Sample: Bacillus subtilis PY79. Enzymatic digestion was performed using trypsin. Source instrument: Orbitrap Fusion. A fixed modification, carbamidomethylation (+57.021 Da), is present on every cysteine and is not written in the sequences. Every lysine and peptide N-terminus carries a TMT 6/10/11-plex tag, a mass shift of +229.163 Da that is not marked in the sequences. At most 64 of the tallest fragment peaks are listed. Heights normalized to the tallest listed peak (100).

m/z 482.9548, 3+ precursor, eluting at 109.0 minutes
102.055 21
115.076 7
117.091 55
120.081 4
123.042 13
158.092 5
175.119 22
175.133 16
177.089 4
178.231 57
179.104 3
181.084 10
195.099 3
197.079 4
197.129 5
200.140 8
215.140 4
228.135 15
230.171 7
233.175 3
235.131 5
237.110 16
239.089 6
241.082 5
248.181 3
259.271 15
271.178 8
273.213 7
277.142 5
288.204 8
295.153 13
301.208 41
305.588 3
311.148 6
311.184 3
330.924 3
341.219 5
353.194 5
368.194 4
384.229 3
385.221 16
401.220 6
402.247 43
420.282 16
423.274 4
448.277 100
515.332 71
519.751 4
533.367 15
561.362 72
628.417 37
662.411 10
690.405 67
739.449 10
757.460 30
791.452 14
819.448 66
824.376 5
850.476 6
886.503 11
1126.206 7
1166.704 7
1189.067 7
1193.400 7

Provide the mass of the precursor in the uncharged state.
1445.843 Da = 3 × (m/z − 1.00728).

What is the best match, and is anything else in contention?
AFLEELLNIR
ID confidence: 99%

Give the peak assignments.
E immonium at 102.055 | F immonium at 120.081 | y_1-NH3 at 158.092 | y_1 at 175.119 | LN-CO internal at 200.140 | LN internal at 228.135 | tag ion at 230.171 | y_2-NH3 at 271.178 | a_1 at 273.213 | y_2 at 288.204 | b_1 at 301.208 | LLN internal at 341.219 | y_3-NH3 at 385.221 | y_3 at 402.247 | a_2 at 420.282 | b_2 at 448.277 | y_4 at 515.332 | a_3 at 533.367 | b_3 at 561.362 | y_5 at 628.417 | a_4 at 662.411 | b_4 at 690.405 | y_6-H2O at 739.449 | y_6 at 757.460 | a_5 at 791.452 | b_5 at 819.448 | y_7 at 886.503